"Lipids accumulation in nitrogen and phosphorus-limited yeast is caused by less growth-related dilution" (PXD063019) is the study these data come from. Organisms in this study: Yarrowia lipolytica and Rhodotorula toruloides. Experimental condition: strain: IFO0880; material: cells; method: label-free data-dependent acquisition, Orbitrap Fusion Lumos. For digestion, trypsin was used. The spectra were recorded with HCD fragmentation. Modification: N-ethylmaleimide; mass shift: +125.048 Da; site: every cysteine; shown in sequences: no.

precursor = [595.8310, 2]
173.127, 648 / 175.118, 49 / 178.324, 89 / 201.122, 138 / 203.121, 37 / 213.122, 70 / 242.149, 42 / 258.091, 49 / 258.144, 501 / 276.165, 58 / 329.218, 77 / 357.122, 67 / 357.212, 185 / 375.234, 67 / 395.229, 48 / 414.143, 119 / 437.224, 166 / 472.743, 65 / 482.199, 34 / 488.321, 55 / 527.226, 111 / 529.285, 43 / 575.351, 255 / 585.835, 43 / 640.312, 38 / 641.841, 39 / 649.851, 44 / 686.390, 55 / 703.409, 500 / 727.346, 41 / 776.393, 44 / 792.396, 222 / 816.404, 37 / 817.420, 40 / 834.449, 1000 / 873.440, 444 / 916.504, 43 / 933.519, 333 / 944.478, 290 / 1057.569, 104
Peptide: SGLVMQSIVTR (near certain, 99%)
Modifications: none
Calculated monoisotopic mass: 1189.6489 Da
Error: -1.2 ppm
Matched intensity: 50%
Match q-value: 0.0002
Measured neutral mass: 1189.647 Da
Order not fixed by the main ion series: S1-L3
Fragment ions:
- 834.449: y7
- 258.144: b3
- 703.409: y6
- 933.519: y8
- 575.351: y5
- 357.212: b4
- 329.218: a4
- 375.234: y3
- 276.165: y2
- 488.321: y4
- 686.390: y6-NH3
- 175.118: y1
- 817.420: y7-NH3
Probably mixed in: SLGCQLIAPSAADREK [z=3] - b2 201.122, b6 727.346, y7 776.393, y8 873.440, y9 944.478, y10 1057.569